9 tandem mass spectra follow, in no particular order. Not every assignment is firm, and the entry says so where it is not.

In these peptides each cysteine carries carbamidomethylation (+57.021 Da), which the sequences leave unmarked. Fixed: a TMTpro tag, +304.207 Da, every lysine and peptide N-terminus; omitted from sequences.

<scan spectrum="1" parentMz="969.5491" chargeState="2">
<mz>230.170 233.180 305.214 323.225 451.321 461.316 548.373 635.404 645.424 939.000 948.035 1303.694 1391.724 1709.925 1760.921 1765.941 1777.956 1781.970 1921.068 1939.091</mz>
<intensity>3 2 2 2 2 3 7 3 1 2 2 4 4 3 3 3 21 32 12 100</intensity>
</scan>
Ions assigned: 451.321 y(1) +K, 548.373 y(2) +P, 635.404 y(3) +S, 461.316 b(1) +R, 1303.694 b(9), 305.214 tag ion
Suggested sequence: RPVNTSNTESPK, probability 0.90
Theoretical neutral mass: 1937.0827 Da; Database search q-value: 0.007; Measured neutral mass: 1937.084 Da

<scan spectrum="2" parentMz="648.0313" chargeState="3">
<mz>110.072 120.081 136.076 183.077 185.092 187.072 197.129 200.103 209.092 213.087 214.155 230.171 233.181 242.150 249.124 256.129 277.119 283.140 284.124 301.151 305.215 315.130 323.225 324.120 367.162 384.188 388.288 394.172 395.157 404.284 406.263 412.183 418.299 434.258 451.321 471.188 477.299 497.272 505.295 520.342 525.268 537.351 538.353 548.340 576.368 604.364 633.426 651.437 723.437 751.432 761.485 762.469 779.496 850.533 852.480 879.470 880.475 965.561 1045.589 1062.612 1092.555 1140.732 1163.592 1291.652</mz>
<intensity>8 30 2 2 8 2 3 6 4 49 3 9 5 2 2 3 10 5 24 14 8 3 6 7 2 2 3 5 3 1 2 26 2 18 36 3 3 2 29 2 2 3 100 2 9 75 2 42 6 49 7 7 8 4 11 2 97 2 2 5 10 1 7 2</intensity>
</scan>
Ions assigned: 451.321 y(1) +K, 538.353 y(2) +S, 651.437 y(3) +L, 779.496 y(4) +Q, 850.533 y(5) +A, 965.561 y(6) +D, 1062.612 y(7) +P, 434.258 b(1) +E, 505.295 b(2) +A, 604.364 b(3) +V, 751.432 b(4) +F, 880.475 b(5) +E, 1092.555 b(7) +PD, 1163.592 b(8) +A, 1291.652 b(9) +Q, 520.342 y(2)-18, 633.426 y(3)-18, 761.485 y(4)-18, 762.469 y(4)-17, 1045.589 y(7)-17, 406.263 a(1), 477.299 a(2), 576.368 a(3), 723.437 a(4), 852.480 a(5), 185.092 internal-PD-28, 187.072 internal-DA, 200.103 internal-AQ, 213.087 internal-PD, 214.155 internal-QL-28, 242.150 internal-QL, 249.124 internal-FE-28, 277.119 internal-FE, 284.124 internal-PDA, 315.130 internal-DAQ, 412.183 internal-PDAQ, 525.268 internal-PDAQL, 120.081 immonium F, 305.215 tag ion
Suggested sequence: EAVFEPDAQLSK, probability 0.99
Theoretical neutral mass: 1941.0704 Da; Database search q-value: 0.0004; Measured neutral mass: 1941.072 Da

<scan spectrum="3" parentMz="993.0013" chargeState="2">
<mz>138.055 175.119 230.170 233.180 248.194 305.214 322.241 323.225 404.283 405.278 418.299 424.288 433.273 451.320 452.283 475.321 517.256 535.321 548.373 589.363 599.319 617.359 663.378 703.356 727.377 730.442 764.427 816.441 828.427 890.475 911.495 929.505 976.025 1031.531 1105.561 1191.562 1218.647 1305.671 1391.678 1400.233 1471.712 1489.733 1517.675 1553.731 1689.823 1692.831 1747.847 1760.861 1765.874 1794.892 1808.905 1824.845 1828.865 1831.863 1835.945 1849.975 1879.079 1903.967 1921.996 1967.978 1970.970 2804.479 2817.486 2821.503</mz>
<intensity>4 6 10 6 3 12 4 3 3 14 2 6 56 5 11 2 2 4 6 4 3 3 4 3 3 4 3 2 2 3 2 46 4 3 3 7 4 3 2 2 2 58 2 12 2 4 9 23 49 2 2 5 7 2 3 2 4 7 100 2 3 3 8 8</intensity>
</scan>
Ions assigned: 175.119 y(1) +R, 433.273 b(1) +Q, 617.359 b(3) +PS, 730.442 b(4) +L, 890.475 b(5) +C, 1105.561 b(7) +SQ, 1218.647 b(8) +L, 1305.671 b(9) +S, 517.256 y(4)-64, 703.356 y(6)-64, 816.441 y(7)-64, 1031.531 y(9)-64, 1191.562 y(10)-64, 1391.678 y(12)-64, 405.278 a(1), 589.363 a(3), 305.214 tag ion
Suggested sequence: QPSLCSQLSVM[+15.9949]QMR, probability 0.65; or QPSLCSQLSVMQM[+15.9949]R, probability 0.35
Positional isomers that this scan does not fully resolve.
Measured neutral mass: 1983.988 Da

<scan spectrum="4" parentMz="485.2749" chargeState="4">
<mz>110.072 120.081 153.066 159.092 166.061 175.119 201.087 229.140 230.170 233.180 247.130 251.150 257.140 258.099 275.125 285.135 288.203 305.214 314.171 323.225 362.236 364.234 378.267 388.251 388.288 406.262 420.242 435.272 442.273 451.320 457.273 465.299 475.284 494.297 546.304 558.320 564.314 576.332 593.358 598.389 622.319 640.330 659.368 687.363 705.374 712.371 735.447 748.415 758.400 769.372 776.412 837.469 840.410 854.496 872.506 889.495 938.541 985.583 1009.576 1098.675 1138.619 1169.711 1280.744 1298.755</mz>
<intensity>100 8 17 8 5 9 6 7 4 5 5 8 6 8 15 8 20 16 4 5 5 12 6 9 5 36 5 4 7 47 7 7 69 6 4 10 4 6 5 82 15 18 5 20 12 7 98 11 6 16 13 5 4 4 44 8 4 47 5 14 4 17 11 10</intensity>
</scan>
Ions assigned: 451.320 y(1) +K, 598.389 y(2) +F, 735.447 y(3) +H, 872.506 y(4) +H, 985.583 y(5) +I, 1098.675 y(6) +L, 1169.711 y(7) +A, 1298.755 y(8) +E, 406.262 b(1) +T, 640.330 b(3) +SM[+15.9949], 769.372 b(4) +E, 840.410 b(5) +A, 854.496 y(4)-18, 1280.744 y(8)-18, 758.400 y(10)-17^2, 475.284 b(2)-18, 576.332 b(3)-64, 622.319 b(3)-18, 705.374 b(4)-64, 776.412 b(5)-64, 889.495 b(6)-64, 378.267 a(1), 465.299 a(2), 201.087 internal-EA, 247.130 internal-HH-28, 251.150 internal-IH, 257.140 internal-HF-28, 275.125 internal-HH, 285.135 internal-HF, 314.171 internal-EAL, 364.234 internal-LIH, 435.272 internal-ALIH, 110.072 immonium H, 120.081 immonium F, 305.214 tag ion
Suggested sequence: TSM[+15.9949]EALIHHFK, probability 0.99
Theoretical neutral mass: 1937.0690 Da; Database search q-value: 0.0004; Measured neutral mass: 1937.070 Da

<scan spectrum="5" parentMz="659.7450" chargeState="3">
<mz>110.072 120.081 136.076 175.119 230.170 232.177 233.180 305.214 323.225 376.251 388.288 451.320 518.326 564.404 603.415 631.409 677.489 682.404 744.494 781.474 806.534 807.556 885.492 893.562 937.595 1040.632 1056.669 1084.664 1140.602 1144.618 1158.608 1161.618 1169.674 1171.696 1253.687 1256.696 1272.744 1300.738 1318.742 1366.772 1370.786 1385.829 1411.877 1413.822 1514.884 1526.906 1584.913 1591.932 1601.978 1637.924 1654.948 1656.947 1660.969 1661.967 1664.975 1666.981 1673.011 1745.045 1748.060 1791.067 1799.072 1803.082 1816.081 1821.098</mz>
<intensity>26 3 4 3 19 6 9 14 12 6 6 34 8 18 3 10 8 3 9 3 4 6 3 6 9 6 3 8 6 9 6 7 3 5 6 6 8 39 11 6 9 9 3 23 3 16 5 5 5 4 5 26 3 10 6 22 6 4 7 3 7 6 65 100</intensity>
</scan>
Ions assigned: 451.320 y(1) +K, 564.404 y(2) +I, 677.489 y(3) +I, 806.534 y(4) +E, 893.562 y(5) +S, 1040.632 y(6) +F, 1169.674 y(7) +E, 1601.978 y(8) +K, 376.251 b(1) +A, 937.595 b(3) +KE, 1084.664 b(4) +F, 1171.696 b(5) +S, 1300.738 b(6) +E, 1413.822 b(7) +I, 1526.906 b(8) +I, 1056.669 a(4), 1272.744 a(6), 1385.829 a(7), 120.081 immonium F, 305.214 tag ion
Suggested sequence: AKEFSEIIK, probability 0.99
Theoretical neutral mass: 1976.2128 Da; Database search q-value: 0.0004; Measured neutral mass: 1976.213 Da

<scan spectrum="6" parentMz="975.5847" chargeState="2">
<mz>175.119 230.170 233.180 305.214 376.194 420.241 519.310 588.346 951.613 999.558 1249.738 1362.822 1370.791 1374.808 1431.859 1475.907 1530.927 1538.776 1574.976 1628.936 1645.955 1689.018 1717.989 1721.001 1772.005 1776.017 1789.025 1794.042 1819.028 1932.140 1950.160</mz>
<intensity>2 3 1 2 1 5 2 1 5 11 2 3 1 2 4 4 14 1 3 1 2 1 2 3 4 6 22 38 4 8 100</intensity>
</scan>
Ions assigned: 175.119 y(1) +R, 376.194 y(3) +NS, 588.346 y(5) +LV, 999.558 y(9), 1431.859 y(10) +K, 1530.927 y(11) +V, 420.241 b(1) +D, 519.310 b(2) +V, 951.613 b(3) +K, 1249.738 b(6) +PSN, 1362.822 b(7) +I, 1475.907 b(8) +L, 1574.976 b(9) +V, 1689.018 b(10) +N, 1950.160 prec, 305.214 tag ion
Suggested sequence: DVKPSNILVNSR, probability 0.99
Theoretical neutral mass: 1949.1555 Da; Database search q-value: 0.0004; Measured neutral mass: 1949.155 Da

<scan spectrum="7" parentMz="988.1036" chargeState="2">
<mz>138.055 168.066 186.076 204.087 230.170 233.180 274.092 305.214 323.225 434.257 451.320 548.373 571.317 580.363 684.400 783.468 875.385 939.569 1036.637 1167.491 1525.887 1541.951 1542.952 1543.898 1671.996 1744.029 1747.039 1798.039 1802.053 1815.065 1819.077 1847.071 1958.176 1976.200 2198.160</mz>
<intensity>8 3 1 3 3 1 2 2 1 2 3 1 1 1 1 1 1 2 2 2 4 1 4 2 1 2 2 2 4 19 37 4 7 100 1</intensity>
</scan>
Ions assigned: 451.320 y(1) +K, 580.363 y(2) +E, 1541.951 y(10), 434.257 b(1) +E, 571.317 b(2) +H, 684.400 b(3) +L, 783.468 b(4) +V, 939.569 b(5) +R, 305.214 tag ion
Suggested sequence: EHLVRPLFVEK, probability 0.90
Theoretical neutral mass: 1974.1912 Da; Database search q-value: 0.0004; Measured neutral mass: 1974.193 Da

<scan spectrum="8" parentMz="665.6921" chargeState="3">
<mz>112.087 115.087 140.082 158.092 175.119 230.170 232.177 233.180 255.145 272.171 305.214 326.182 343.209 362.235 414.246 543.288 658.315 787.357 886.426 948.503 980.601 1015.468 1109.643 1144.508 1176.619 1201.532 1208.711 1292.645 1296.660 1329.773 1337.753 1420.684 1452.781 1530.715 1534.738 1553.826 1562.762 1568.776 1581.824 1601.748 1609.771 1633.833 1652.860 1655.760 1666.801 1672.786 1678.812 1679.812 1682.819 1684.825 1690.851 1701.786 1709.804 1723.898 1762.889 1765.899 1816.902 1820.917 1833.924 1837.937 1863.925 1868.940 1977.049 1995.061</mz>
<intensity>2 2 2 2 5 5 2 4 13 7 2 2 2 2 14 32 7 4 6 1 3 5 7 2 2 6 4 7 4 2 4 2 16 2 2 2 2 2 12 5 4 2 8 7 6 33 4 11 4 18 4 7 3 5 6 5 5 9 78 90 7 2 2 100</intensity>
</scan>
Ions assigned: 175.119 y(1) +R, 272.171 y(2) +P, 343.209 y(3) +A, 414.246 y(4) +A, 543.288 y(5) +E, 658.315 y(6) +D, 787.357 y(7) +E, 886.426 y(8) +V, 1015.468 y(9) +E, 1144.508 y(10) +E, 1201.532 y(11) +G, 1633.833 y(12) +K, 362.235 b(1) +G, 980.601 b(4) +KGE, 1109.643 b(5) +E, 1208.711 b(6) +V, 1337.753 b(7) +E, 1452.781 b(8) +D, 1581.824 b(9) +E, 1652.860 b(10) +A, 1723.898 b(11) +A, 158.092 y(1)-17, 255.145 y(2)-17, 326.182 y(3)-17, 1553.826 a(9), 1995.061 prec, 112.087 immonium R-17, 305.214 tag ion
Suggested sequence: GKGEEVEDEAAPR, probability 0.99
Theoretical neutral mass: 1994.0566 Da; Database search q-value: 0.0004; Measured neutral mass: 1994.054 Da

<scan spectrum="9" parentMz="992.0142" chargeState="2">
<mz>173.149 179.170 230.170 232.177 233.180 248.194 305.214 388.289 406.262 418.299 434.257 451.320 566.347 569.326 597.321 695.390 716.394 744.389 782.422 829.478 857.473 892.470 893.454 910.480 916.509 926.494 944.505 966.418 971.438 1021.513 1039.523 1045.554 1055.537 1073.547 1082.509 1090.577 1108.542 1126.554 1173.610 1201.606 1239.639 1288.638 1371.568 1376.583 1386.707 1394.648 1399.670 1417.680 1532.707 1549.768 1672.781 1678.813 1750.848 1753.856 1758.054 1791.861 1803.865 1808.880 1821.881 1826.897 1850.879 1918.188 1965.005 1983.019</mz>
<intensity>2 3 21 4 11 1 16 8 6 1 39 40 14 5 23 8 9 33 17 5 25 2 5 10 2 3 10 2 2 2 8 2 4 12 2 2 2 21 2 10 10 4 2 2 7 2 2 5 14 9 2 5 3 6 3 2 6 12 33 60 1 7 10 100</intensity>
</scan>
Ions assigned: 451.320 y(1) +K, 566.347 y(2) +D, 695.390 y(3) +E, 782.422 y(4) +S, 910.480 y(5) +Q, 1039.523 y(6) +E, 1126.554 y(7) +S, 1239.639 y(8) +L, 1386.707 y(9) +F, 1549.768 y(10) +Y, 434.257 b(1) +E, 597.321 b(2) +Y, 744.389 b(3) +F, 857.473 b(4) +L, 944.505 b(5) +S, 1073.547 b(6) +E, 1201.606 b(7) +Q, 1288.638 b(8) +S, 1417.680 b(9) +E, 1532.707 b(10) +D, 892.470 y(5)-18, 893.454 y(5)-17, 1021.513 y(6)-18, 1108.542 y(7)-18, 926.494 b(5)-18, 1055.537 b(6)-18, 1399.670 b(9)-18, 406.262 a(1), 569.326 a(2), 716.394 a(3), 829.478 a(4), 916.509 a(5), 1045.554 a(6), 1173.610 a(7), 1983.019 prec, 305.214 tag ion
Suggested sequence: EYFLSEQSEDK, probability 0.99
Theoretical neutral mass: 1982.0130 Da; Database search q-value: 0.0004; Measured neutral mass: 1982.014 Da

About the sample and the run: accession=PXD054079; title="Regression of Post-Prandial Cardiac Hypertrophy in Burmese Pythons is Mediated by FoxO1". Organism(s): Python bivittatus. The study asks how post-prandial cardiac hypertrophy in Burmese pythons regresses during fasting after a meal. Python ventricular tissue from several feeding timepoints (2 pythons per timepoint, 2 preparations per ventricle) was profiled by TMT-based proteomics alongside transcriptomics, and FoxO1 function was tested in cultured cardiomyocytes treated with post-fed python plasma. Peptides were generated by digestion with trypsin. For these measurements the instrument was Q Exactive HF-X. Fragment m/z values are singly charged equivalents where a charge could be assigned, and as recorded otherwise.